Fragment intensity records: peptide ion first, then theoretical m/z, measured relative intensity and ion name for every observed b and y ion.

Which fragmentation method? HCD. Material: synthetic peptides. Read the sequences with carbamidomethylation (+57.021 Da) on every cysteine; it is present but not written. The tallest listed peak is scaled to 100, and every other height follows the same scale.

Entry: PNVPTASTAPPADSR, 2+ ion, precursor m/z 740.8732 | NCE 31
175.119:5.5 y1;212.103:100.0 b2;262.151:28.5 y2;311.171:31.6 b3;357.182:4.3 y7^2;377.178:1.7 y3;408.224:2.3 b4;451.222:2.1 y9^2
509.272:0.8 b5;580.309:5.6 b6;585.791:7.3 y12^2;635.325:3.7 y13^2;642.321:24.2 y6;667.341:0.6 b7;713.358:13.7 y7;768.389:0.7 b8
814.405:7.3 y8;839.426:0.3 b9;901.437:19.8 y9;972.474:2.6 y10;1033.531:1.2 b11;1073.522:7.3 y11;1170.575:67.2 y12;1219.595:0.5 b13
1269.643:3.9 y13;1383.686:1.1 y14

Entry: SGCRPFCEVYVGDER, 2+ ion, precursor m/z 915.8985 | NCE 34
175.119:29.9 y1;304.162:100.0 y2;305.091:4.2 b3;461.193:17.3 b4;476.210:6.1 y4;575.278:2.8 y5;738.342:6.5 y6;837.410:9.3 y7
966.453:3.7 y8;994.387:10.6 b8;1093.455:7.7 b9;1126.483:4.6 y9;1256.519:5.9 b10;1273.552:3.1 y10;1355.587:8.0 b11;1370.604:29.6 y11
1527.635:61.5 b13;1656.678:6.5 b14

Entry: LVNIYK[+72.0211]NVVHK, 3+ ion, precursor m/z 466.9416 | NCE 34
147.113:30.2 y1;213.160:29.9 b2;284.172:69.2 y2;327.203:27.2 b3;383.240:27.1 y3;398.737:5.1 y6^2;440.287:6.2 b4;480.269:15.3 y7^2
482.309:15.0 y4;536.811:5.4 y8^2;596.352:40.4 y5;796.468:45.7 y6;959.531:100.0 y7;1072.615:9.4 y8

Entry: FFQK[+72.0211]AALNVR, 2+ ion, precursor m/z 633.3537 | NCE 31
175.119:28.8 y1;274.187:2.5 y2;295.144:16.7 b2;388.230:13.5 y3;422.256:3.6 y7^2;423.203:15.6 b3;501.314:17.7 y4;546.298:1.1 b9^2
572.352:25.7 y5;623.319:8.7 b4;643.389:100.0 y6;694.356:0.6 b5;765.393:1.7 b6;843.505:43.2 y7;878.477:2.8 b7;971.563:34.1 y8
1118.632:3.2 y9

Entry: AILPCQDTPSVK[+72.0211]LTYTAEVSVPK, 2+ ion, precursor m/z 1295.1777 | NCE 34
147.113:10.7 y1;185.128:33.2 b2;244.166:100.0 y2;298.213:6.5 b3;343.234:7.6 y3;430.266:18.1 y4;529.334:9.4 y5;658.377:6.5 y6
729.414:7.9 y7;830.462:10.4 y8;993.525:12.4 y9;1094.573:15.7 y10;1124.064:7.9 b20^2;1207.657:13.5 y11;1407.773:14.8 y12;1506.841:4.9 y13
1596.830:20.3 b14;1690.926:37.7 y15;1791.974:5.2 y16;1907.001:3.7 y17

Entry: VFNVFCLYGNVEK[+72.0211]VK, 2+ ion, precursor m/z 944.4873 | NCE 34
147.113:16.8 y1;246.181:9.4 y2;247.144:59.4 b2;361.187:100.0 b3;446.297:30.3 y3;460.255:14.7 b4;575.340:25.6 y4;674.408:10.9 y5
788.451:9.3 y6;845.473:40.2 y7;1008.536:43.4 y8;1121.620:23.7 y9

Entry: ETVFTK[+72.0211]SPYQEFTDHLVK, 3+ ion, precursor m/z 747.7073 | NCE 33
147.113:29.3 y1;231.098:46.6 b2;246.181:15.8 y2;330.166:16.0 b3;359.265:9.9 y3;430.237:5.7 y7^2;477.234:4.0 b4;496.324:43.5 y4
558.788:3.4 y9^2;611.351:15.5 y5;640.320:9.6 y10^2;688.846:41.9 y11^2;712.399:30.2 y6;732.362:36.6 y12^2;778.398:12.1 b6;832.420:11.2 y13^2
859.467:47.6 y7;882.944:8.4 y14^2;988.510:52.9 y8;1116.568:40.1 y9;1125.546:22.6 b9;1279.632:27.3 y10;1376.684:100.0 y11;1463.717:48.6 y12